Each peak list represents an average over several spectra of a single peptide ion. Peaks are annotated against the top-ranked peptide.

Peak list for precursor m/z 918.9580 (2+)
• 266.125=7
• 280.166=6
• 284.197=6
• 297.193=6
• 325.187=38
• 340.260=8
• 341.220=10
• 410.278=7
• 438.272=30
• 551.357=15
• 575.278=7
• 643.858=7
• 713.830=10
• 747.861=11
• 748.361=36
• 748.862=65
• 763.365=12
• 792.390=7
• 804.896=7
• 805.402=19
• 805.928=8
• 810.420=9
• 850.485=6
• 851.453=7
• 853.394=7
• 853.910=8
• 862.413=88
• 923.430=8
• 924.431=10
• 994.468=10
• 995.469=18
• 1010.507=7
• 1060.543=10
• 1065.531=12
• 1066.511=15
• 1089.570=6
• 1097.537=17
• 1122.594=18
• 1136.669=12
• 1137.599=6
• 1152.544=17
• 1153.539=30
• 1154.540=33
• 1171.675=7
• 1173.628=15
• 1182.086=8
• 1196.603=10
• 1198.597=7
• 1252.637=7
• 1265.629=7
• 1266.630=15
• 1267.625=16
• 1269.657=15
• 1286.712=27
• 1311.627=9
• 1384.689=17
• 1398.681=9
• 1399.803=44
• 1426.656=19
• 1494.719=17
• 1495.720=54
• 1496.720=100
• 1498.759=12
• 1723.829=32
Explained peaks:
a(3): 284.20
y(13)^2+: 713.83
y(14)^2+: 763.37
y(7): 810.42
y(16)-17^2+: 853.91
y(16)^2+: 862.41
y(9): 1010.51
y(10): 1097.54
y(11): 1196.60
y(12): 1311.63
y(13): 1426.66
y(16): 1723.83
Sequence: IPTVN(deam)DVSAEHEQALGR (0.99)
Elemental formula: C77H125N23O29; Explained intensity: 20%; Backbone bonds with an ion: 8 of 16; Species: Escherichia coli; Order not fixed by the main ion series: P2-T3, A9-E10, H11-R17

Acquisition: The sample is from Escherichia coli. Fragmentation | HCD.